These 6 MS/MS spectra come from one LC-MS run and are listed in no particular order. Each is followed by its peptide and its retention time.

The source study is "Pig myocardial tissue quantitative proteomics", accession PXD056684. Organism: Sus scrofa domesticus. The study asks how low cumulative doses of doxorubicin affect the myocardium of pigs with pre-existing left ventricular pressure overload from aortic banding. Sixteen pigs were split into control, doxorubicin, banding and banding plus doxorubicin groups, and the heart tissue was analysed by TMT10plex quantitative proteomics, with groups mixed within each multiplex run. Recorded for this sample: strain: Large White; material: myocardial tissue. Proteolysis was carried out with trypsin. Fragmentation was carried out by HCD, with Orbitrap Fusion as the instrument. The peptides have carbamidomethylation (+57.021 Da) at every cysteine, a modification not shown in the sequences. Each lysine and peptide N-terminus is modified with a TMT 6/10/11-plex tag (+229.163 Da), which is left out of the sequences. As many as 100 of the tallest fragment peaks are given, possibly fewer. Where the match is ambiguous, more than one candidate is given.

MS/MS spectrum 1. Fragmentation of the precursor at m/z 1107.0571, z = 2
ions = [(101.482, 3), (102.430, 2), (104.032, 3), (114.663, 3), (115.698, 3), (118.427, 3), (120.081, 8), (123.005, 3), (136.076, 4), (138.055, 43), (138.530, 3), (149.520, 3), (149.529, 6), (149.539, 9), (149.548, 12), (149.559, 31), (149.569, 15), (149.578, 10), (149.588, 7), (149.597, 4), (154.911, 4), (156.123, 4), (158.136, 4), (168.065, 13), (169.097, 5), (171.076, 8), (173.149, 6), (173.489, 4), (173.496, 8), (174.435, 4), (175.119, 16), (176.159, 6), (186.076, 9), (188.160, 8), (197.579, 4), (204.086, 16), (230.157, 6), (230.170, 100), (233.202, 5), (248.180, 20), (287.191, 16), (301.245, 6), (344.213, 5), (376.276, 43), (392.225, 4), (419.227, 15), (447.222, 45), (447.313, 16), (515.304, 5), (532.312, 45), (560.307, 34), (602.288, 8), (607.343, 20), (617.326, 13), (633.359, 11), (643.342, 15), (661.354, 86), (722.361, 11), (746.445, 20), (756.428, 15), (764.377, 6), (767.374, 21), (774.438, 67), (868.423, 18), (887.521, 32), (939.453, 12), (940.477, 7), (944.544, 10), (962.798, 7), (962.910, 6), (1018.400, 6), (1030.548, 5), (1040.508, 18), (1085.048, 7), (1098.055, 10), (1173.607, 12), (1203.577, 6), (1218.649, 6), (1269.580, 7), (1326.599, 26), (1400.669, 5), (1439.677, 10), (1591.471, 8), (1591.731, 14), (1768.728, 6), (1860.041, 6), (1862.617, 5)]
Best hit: GCITIIGGGDTATCCAK (0.99)
Matched peaks: cleaved tag = 230.170; b4 = 661.354; b5 = 774.438; a3 = 532.312; b2 = 447.222; y1 = 376.276; b3 = 560.307; b6 = 887.521; y11 = 1326.599; y4 = 767.374; a5 = 746.445; y3 = 607.343; y7 = 1040.508; y5 = 868.423; y2 = 447.313; b1 = 287.191; a2 = 419.227; b5-H2O = 756.428; b4-H2O = 643.342; b10 = 1173.607; y6 = 939.453; a4 = 633.359; p-H2O++ = 1098.055; y12 = 1439.677; b7 = 944.544; y10 = 1269.580
Eluted at 100.5 min

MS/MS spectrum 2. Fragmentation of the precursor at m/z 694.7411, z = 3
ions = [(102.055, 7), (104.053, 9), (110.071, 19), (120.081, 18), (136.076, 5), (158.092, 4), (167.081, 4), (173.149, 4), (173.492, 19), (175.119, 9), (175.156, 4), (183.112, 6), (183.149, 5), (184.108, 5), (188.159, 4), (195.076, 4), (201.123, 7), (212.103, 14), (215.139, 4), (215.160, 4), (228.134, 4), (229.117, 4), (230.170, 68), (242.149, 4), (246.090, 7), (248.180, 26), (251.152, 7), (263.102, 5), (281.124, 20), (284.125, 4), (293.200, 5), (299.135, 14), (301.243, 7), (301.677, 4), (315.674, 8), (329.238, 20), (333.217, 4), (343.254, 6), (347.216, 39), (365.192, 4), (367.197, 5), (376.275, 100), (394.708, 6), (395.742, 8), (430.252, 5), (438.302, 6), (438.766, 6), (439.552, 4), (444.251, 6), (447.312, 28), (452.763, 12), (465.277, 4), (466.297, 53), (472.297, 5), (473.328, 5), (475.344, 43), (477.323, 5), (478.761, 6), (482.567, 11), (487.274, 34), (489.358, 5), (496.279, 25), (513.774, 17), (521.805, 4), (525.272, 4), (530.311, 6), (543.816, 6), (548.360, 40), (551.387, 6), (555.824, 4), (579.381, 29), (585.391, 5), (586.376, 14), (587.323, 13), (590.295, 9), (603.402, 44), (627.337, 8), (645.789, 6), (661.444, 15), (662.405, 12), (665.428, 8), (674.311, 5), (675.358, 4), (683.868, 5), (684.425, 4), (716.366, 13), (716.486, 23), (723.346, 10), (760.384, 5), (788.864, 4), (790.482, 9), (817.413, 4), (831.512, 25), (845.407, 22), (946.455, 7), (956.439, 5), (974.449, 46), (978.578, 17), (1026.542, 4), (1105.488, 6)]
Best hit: VHINPNSLFDIQVK (0.99)
Matched peaks: y1 = 376.275; cleaved tag = 230.170; b2 = 466.297; y3 = 603.402; y2 = 475.344; b4++ = 347.216; b7-H2O++ = 487.274; b3 = 579.381; y5 = 831.512; b7++ = 496.279; y4 = 716.486; b1 = 329.238; internal PNS-H2O = 281.124; imm(H) = 110.071; imm(F) = 120.081; y6 = 978.578; y3-NH3 = 586.376; internal PNS = 299.135; internal NP = 212.103; b6++ = 452.763; b5 = 790.482; b5++ = 395.742; internal HI = 251.152; internal SL = 201.123; a1 = 301.243; a2 = 438.302; internal SL-H2O = 183.112; a3 = 551.387; b8-H2O++ = 543.816; b6-NH3++ = 444.251; y3-H2O = 585.391; internal PNSLFD = 674.311; internal NP-CO = 184.108; b10++ = 683.868; internal FD = 263.102; internal HIN = 365.192; internal DI = 229.117; internal IN = 228.134; b10-NH3++ = 675.358; internal IQ = 242.149
Eluted at 164.7 min

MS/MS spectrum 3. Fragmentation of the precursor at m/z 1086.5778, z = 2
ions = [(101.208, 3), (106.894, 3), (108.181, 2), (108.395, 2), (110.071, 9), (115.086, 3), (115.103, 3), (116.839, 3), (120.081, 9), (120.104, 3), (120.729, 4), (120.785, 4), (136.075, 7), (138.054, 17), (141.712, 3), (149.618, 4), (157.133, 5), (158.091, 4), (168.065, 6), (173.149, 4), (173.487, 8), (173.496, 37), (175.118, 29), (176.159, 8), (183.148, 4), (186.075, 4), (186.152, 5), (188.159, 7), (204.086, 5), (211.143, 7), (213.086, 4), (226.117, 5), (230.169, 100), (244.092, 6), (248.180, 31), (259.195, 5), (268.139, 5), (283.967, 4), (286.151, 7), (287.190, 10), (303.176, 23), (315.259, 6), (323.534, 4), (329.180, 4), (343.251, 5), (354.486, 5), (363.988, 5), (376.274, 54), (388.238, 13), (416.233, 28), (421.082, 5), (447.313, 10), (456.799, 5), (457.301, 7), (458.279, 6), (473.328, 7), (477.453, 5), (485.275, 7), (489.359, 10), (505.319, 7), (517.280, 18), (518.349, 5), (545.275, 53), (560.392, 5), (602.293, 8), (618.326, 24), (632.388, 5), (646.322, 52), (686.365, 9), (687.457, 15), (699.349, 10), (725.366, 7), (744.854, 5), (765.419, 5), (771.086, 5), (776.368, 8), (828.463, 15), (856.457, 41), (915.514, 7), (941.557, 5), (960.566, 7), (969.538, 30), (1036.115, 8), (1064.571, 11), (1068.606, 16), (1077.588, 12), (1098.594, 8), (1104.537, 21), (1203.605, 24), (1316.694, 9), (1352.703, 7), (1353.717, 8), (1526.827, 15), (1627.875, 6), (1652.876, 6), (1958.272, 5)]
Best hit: GEETPIIVGSALCALEQR (0.99)
Matched peaks: cleaved tag = 230.169; b3 = 545.275; b4 = 646.322; b6 = 856.457; b7 = 969.538; y1 = 175.118; b2 = 416.233; a4 = 618.326; y11 = 1203.605; y2 = 303.176; y10 = 1104.537; a3 = 517.280; b8 = 1068.606; y14 = 1526.827; a6 = 828.463; a2 = 388.238; b1 = 287.190; y12 = 1316.694; y6 = 776.368; y2-NH3 = 286.151; b5-H2O = 725.366; a1 = 259.195; y1-NH3 = 158.091; internal GSAL = 329.180
Eluted at 207.7 min

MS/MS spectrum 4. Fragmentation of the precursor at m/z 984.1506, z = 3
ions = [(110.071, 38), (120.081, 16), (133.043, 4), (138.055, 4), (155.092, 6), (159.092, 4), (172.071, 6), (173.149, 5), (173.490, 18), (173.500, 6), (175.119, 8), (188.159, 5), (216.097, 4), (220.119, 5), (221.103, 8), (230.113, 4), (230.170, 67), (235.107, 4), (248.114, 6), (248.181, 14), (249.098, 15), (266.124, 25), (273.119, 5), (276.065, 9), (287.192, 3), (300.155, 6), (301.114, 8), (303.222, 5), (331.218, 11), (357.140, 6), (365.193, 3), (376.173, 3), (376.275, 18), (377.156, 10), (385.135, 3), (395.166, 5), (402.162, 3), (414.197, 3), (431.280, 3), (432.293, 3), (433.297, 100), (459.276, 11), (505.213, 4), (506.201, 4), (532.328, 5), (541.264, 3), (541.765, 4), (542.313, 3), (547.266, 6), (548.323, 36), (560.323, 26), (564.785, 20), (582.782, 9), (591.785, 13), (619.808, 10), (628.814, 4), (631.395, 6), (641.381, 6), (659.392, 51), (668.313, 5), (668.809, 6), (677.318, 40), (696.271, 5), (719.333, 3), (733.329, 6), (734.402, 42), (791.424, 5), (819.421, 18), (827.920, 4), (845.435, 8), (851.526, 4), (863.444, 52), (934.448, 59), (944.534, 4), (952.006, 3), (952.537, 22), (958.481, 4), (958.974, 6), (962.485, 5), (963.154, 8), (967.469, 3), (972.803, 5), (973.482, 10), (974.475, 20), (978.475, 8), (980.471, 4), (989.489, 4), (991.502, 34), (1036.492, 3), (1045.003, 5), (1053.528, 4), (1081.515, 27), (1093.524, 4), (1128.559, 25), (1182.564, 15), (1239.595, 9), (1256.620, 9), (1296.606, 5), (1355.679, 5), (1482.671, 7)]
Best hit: TQTVCDFTNGELVQHQEWDGK (0.99)
Matched peaks: y2 = 433.297; cleaved tag = 230.170; b6 = 934.448; y5 = 863.444; b4 = 659.392; y4 = 734.402; imm(H) = 110.071; y3 = 548.323; y6 = 991.502; b7 = 1081.515; b3 = 560.323; y7 = 1128.559; internal QH = 266.124; y6-NH3 = 974.475; y7++ = 564.785; y1 = 376.275; b5 = 819.421; imm(F) = 120.081; b8 = 1182.564; b2 = 459.276; b1 = 331.218; y8-H2O++ = 619.808; internal HQE-H2O = 377.156; y8-NH3 = 1239.595; internal CD = 276.065; y8 = 1256.620; p-NH3+++ = 978.475; internal NGE = 301.114; y5-H2O = 845.435; b11 = 1482.671; internal NG = 172.071; b4-H2O = 641.381; a4 = 631.395; internal GEL = 300.155; internal HQE = 395.166; a1 = 303.222; a3 = 532.328; b9 = 1296.606; y9 = 1355.679; a5 = 791.424; internal TNG = 273.119; a7 = 1053.528; b15++ = 980.471; internal QT = 230.113; y8++ = 628.814; imm(C(cam)) = 133.043; internal TN = 216.097; imm(W) = 159.092; y12++ = 827.920; b3-H2O = 542.313; internal NGEL = 414.197; internal VQH = 365.193; a2 = 431.280; internal TNGE = 402.162
Eluted at 122.2 min

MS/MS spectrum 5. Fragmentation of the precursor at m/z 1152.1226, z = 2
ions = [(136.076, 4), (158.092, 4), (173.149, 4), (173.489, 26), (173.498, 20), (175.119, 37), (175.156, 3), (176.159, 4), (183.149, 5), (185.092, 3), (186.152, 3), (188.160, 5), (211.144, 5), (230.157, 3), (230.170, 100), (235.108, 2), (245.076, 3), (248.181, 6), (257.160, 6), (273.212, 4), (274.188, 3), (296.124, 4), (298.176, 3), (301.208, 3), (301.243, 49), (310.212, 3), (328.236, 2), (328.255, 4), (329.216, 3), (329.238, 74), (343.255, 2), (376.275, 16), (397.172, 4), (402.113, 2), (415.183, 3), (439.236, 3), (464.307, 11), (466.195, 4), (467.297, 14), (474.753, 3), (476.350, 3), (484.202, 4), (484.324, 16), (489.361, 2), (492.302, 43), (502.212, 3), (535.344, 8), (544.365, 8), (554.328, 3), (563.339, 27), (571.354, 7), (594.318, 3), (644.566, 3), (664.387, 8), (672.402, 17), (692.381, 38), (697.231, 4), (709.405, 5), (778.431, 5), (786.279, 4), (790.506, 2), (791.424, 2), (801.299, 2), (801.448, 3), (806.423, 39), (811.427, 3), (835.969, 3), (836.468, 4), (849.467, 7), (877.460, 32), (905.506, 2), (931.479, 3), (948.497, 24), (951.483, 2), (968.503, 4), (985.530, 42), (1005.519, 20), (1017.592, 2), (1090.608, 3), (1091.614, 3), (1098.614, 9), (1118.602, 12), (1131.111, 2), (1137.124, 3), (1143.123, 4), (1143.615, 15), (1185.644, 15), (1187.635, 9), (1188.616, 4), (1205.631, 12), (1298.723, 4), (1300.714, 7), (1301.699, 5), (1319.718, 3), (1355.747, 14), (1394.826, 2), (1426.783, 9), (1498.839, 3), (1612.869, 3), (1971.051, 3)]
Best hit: VYAENAAGLSLPSETSPLVR (0.99)
Matched peaks: cleaved tag = 230.170; b1 = 329.238; a1 = 301.243; b2 = 492.302; y9 = 985.530; b5 = 806.423; b4 = 692.381; y1 = 175.119; b6 = 877.460; b3 = 563.339; b7 = 948.497; b8 = 1005.519; y6 = 672.402; y4 = 484.324; y11 = 1185.644; p-NH3++ = 1143.615; y4-NH3 = 467.297; y13 = 1355.747; b10 = 1205.631; b9 = 1118.602; a2 = 464.307; y10 = 1098.614; y14 = 1426.783; a4 = 664.387; a3 = 535.344; a6 = 849.467; b11-H2O = 1300.714; y5 = 571.354; y2-NH3 = 257.160; internal LP-CO = 183.149; b11-NH3 = 1301.699; internal LP = 211.144; a5 = 778.431; b10-NH3 = 1188.616; y12 = 1298.723; y9-NH3 = 968.503; y1-NH3 = 158.092; p-H2O++ = 1143.123; imm(Y) = 136.076; y7 = 801.448; internal PSETS = 502.212; internal PS = 185.092; y2 = 274.188; a9 iso1 = 1091.614; a9 = 1090.608; internal PSET = 415.183; internal SLP = 298.176; internal PLV = 310.212; y5-NH3 = 554.328; b7-NH3 = 931.479; internal YA = 235.108
Eluted at 163.3 min

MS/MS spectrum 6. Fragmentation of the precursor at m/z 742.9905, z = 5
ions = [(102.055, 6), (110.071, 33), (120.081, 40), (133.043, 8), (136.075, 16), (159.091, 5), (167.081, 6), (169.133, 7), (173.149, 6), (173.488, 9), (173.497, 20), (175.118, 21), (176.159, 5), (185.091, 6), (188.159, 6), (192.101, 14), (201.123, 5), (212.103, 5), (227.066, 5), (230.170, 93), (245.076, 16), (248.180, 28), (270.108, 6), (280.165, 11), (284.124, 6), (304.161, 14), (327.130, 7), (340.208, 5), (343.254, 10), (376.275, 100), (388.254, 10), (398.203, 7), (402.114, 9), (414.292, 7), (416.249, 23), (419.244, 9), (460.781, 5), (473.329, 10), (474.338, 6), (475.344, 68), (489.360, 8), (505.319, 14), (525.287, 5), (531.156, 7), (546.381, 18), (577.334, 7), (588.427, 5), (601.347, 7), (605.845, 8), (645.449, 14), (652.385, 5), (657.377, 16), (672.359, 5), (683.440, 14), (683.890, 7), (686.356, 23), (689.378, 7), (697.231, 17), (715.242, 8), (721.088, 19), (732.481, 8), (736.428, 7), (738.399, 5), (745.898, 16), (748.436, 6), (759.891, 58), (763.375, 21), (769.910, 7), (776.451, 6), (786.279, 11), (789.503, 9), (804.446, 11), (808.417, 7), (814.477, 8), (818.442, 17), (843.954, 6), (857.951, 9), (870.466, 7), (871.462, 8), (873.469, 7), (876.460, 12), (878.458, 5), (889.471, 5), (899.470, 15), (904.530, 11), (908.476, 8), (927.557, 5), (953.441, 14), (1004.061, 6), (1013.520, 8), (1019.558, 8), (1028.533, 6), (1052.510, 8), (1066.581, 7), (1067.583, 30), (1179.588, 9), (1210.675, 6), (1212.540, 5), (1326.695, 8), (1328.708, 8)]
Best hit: SQAEDVRVEGAFPVTM(+15.99)LPGDGVGPELMHAVK (0.99)
Matched peaks: y1 = 376.275; cleaved tag = 230.170; y2 = 475.344; b12++ = 759.891; imm(F) = 120.081; imm(H) = 110.071; b11++ = 686.356; y3 = 546.381; y14++ = 818.442; y24+++ = 899.470; y4 = 683.440; b14++ = 857.951; y5 = 814.477; b15++ = 908.476; y9++ = 605.845; y13++ = 769.910; b13++ = 808.417; y11++ = 683.890; internal PGDG = 327.130; y8++ = 577.334; internal GPE = 284.124; internal PGD = 270.108; imm(E) = 102.055; y9 = 1210.675; y6 = 927.557
Eluted at 178.2 min